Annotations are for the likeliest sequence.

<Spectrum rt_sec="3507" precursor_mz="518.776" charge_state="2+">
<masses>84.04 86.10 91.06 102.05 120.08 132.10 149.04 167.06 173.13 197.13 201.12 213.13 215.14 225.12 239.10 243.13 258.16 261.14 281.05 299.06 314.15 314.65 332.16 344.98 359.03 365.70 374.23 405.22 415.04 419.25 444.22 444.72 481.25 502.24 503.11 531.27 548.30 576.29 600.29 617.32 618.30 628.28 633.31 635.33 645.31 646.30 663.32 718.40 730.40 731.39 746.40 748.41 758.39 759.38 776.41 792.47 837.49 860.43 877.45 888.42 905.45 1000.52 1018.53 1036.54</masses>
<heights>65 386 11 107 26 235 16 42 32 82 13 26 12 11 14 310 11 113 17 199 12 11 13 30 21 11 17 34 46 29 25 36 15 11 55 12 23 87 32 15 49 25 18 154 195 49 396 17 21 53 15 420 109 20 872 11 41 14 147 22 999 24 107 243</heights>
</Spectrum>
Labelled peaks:
ion	m/z
immonium E-H2O	84.04
immonium L/I	86.10
immonium E	102.05
immonium F	120.08
y(1)	132.10
int(SI-CO)	173.13
int(SI)	201.12
y(2)-H2O	243.13
b(2)	258.16
y(2)	261.14
b(6)^2	332.16
y(3)	374.23
b(3)	405.22
b(8)-H2O^2	444.22
b(8)-NH3^2	444.72
b(4)-NH3	502.24
a(5)	548.30
b(5)	576.29
a(6)	635.33
b(6)-H2O	645.31
b(6)	663.32
a(7)	748.41
b(7)-NH3	759.38
b(7)	776.41
a(8)	877.45
b(8)-NH3	888.42
b(8)	905.45
precursor	1036.54
Assignment: RTFNGSIEL, 99%
Monoisotopic mass: 1035.5349 Da; Share of listed intensity explained: 80%; Bonds covered: 6 of 8; Protein: Rho guanine nucleotide exchange factor 2 (ARHGEF2, Q92974); Organism: Homo sapiens; Order not fixed by the main ion series: R1-T2, N4-G5

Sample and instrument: The sample under study is from Homo sapiens. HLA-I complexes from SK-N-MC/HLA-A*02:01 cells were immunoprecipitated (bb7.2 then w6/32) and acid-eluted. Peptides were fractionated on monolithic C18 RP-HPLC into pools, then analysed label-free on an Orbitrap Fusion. Experimental condition: run type: fraction series; strain: SK-N-MC expressing HLA-A*02:01; material: cells; health: Ewing sarcoma; treatment: untreated; extract: HLA class I peptides (bb7.2 immunoprecipitation); fraction: 1. The samples were not digested with a protease. The instrument in this experiment was Orbitrap Fusion.